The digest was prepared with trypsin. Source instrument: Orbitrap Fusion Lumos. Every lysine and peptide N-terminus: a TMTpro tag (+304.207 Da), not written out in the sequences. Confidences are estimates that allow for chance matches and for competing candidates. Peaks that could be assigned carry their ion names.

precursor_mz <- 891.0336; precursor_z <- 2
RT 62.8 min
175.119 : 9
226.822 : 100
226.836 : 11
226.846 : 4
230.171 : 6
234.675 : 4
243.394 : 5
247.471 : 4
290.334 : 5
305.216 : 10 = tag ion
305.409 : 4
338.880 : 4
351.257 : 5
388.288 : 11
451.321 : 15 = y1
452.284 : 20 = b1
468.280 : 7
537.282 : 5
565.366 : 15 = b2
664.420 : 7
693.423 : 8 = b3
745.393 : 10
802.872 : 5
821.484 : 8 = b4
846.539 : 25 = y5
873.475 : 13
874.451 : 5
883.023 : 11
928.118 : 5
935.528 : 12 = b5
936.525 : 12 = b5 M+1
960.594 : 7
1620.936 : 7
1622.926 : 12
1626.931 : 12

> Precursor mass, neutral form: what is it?
Taking the proton mass 1.00728 off the m/z and then multiplying by 2 gives 1780.053 Da.

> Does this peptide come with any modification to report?
No, none to report.

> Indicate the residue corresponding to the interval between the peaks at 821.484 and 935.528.
The gap is 114.044, which matches asparagine (N), residue mass 114.043.

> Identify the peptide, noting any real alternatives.
FIQQNPGQLK
Match probability: 99%